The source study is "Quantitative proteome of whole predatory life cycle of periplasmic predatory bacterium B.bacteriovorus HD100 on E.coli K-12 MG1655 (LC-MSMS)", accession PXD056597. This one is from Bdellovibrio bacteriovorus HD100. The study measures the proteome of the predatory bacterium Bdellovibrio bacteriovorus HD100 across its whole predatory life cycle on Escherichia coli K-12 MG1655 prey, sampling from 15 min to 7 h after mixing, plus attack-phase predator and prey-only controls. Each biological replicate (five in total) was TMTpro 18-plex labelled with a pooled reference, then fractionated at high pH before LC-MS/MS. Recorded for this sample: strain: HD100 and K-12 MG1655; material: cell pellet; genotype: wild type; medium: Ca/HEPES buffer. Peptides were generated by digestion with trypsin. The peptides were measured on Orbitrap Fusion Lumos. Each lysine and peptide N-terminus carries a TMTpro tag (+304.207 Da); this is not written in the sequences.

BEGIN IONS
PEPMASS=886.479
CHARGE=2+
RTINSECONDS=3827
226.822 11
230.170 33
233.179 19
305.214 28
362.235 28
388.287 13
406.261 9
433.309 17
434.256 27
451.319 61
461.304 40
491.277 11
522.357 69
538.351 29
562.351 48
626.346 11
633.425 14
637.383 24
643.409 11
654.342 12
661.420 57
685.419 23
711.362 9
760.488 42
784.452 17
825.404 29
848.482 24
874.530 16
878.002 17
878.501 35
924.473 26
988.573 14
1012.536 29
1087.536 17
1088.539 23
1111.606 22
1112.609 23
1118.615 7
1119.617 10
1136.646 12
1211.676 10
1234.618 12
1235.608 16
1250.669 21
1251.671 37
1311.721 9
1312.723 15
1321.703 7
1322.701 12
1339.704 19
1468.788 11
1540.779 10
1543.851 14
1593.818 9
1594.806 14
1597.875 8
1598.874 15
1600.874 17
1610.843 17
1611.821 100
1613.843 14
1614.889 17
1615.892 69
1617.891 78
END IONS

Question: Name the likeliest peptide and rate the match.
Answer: EGYGNVYFSK (near certain, 99%)

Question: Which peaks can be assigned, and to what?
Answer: 451.32 is y(1), 538.35 is y(2), 685.42 is y(3), 848.48 is y(4), 1118.62 is y(7), 434.26 is b(1), 491.28 is b(2), 654.34 is b(3), 711.36 is b(4), 825.40 is b(5), 924.47 is b(6), 1087.54 is b(7), 433.31 is y(1)-H2O, 406.26 is a(1), 626.35 is a(3), 305.21 is intact tag, 1119.62 is y(7) iso1
Likely co-fragmented peptide: GVTVVNNFDAK [z=2] - 461.30 is b(2), 522.36 is y(2), 562.35 is b(3), 637.38 is y(3), 661.42 is b(4), 760.49 is b(5), 784.45 is y(4), 874.53 is b(6), 988.57 is b(7), 1012.54 is y(6), 1111.61 is y(7), 1250.67 is b(9), 1311.72 is y(9), 1321.70 is b(10)